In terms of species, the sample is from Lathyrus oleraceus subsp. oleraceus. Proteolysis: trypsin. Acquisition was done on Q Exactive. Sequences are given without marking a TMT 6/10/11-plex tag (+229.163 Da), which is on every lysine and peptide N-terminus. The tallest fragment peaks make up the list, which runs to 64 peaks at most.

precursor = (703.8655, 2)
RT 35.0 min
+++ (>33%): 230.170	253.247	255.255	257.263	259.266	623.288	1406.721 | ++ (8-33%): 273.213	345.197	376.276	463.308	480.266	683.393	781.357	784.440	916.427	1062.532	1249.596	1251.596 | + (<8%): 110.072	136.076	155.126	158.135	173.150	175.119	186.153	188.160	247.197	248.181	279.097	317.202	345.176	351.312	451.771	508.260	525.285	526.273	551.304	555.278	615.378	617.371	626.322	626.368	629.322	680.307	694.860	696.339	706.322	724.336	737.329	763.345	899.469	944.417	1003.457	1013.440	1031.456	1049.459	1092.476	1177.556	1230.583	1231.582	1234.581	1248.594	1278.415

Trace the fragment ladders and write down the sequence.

The precursor, m/z 703.8655 with charge state 2+, has neutral mass 1405.716 Da.

Reading from the C-terminal end, the y series starts at water plus a proton (19.018):
y1 376.276: +357.258 = K(+229.16)
y2 463.308: +87.032 = S
y3 626.368: +163.060 = Y
y4 683.393: +57.025 = G
y5 784.440: +101.047 = T
y6 899.469: +115.029 = D
y7 1062.532: +163.063 = Y
Step from the last y ion to MH+: 344.19 = D with the terminal +229.16

Start at 1.007 (a proton) and follow the b series from the N-terminus:
b1 345.197: +344.190 = D with the terminal +229.16
b2 508.260: +163.063 = Y
b3 623.288: +115.028 = D
b4 724.336: +101.048 = T
b5 781.357: +57.021 = G
b6 944.417: +163.060 = Y
b7 1031.456: +87.039 = S
Step from the last b ion to MH+ less water: 357.26 = K(+229.16)

The matching peptide is DYDTGYSK; 1405.713 Da is its calculated mass.

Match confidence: high
Fragment annotation: 230.170: whole tag, 623.288: b3+, 1406.721: parent+, 345.197: b1+, 784.440: y5+, 781.357: b5+, 463.308: y2+, 376.276: y1+, 916.427: a6+, 683.393: y4+, 1062.532: y7+, 480.266: a2+, 508.260: b2+, 724.336: b4+, 944.417: b6+, 899.469: y6+, 136.076: imm Y, 626.368: y3+, 1003.457: a7+, 694.860: parent-H2O++, 763.345: b5-H2O+, 696.339: a4+, 1031.456: b7+, 1013.440: b7-H2O+, 706.322: b4-H2O+, 317.202: a1+